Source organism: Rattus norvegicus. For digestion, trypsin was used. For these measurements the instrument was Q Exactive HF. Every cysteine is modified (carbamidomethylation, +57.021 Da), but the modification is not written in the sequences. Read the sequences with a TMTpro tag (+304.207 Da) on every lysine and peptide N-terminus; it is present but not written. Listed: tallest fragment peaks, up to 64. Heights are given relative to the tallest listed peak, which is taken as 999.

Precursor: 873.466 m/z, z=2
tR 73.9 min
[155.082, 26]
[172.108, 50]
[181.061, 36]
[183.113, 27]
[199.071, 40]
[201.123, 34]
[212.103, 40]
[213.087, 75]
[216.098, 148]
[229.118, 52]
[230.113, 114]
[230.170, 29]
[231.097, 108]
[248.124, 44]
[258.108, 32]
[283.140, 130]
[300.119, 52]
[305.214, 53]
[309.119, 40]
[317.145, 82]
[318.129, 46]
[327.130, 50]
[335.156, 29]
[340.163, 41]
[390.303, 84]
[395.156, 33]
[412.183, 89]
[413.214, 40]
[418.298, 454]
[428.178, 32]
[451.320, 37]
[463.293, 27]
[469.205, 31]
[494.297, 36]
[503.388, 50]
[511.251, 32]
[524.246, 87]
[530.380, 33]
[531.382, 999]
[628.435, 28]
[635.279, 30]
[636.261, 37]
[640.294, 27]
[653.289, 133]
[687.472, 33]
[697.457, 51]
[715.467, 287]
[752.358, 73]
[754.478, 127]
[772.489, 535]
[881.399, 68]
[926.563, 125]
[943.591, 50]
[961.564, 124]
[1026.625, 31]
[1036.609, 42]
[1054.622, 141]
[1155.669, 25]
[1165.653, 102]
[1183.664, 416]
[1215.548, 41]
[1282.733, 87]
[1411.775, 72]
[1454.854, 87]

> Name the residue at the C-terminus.
Threonine, symbol T.

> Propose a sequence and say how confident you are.
LLPSGPGQEVESQT
Posterior probability: 99%

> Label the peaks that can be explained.
155.082 [GP internal], 201.123 [EV-CO internal], 212.103 [GPG internal], 216.098 [SQ internal], 229.118 [EV internal], 230.113 [y_2-H2O], 231.097 [y_2-NH3], 248.124 [y_2], 258.108 [QE internal], 283.140 [PGQ internal], 305.214 [tag ion], 317.145 [y_3-H2O], 318.129 [y_3-NH3], 335.156 [y_3], 340.163 [GPGQ internal], 390.303 [a_1], 412.183 [PGQE internal], 418.298 [b_1], 503.388 [a_2], 511.251 [PGQEV internal], 524.246 [PSGPGQ internal], 531.382 [b_2], 628.435 [b_3], 640.294 [PGQEVE internal], 687.472 [a_4], 697.457 [b_4-H2O], 715.467 [b_4], 754.478 [b_5-H2O], 772.489 [b_5], 926.563 [b_7], 1026.625 [a_8], 1036.609 [b_8-H2O], 1054.622 [b_8], 1155.669 [a_9], 1165.653 [b_9-H2O], 1183.664 [b_9], 1215.548 [y_12], 1282.733 [b_10], 1411.775 [b_11]

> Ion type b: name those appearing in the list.
b1, b2, b3, b4, b5, b7, b8, b9, b10 and b11.

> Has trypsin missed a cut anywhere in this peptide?
No, none.

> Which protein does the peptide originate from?
Acetylserotonin O-methyltransferase-like (Asmtl, A0A8I6AKB0), residues 250 to 263 (other genes whose proteins hold it: 1).